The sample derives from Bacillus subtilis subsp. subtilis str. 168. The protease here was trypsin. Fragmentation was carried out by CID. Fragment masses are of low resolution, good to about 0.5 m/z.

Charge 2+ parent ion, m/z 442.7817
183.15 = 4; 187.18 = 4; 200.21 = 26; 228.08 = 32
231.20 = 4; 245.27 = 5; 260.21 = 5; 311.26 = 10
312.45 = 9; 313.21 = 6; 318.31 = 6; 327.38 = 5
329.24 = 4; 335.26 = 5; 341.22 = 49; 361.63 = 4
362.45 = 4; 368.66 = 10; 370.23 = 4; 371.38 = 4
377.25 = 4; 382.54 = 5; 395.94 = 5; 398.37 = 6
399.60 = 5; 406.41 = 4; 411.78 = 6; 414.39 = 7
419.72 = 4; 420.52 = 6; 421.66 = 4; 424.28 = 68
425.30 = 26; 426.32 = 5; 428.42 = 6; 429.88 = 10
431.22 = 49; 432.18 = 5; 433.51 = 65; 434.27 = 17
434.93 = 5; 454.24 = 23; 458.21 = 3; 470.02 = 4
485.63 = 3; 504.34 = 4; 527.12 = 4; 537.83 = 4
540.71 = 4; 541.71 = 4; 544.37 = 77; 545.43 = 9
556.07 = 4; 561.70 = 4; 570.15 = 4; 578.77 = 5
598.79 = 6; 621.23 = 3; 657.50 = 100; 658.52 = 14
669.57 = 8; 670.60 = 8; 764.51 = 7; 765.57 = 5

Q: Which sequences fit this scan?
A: NLLLIKGN [95%]

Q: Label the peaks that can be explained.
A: 318.31 = y(3), 431.22 = y(4), 544.37 = y(5), 657.50 = y(6), 228.08 = b(2), 341.22 = b(3), 454.24 = b(4), 200.21 = a(2), 433.51 = prec-H2O^2, 432.18 = y(4) isotope, 545.43 = y(5) isotope, 658.52 = y(6) isotope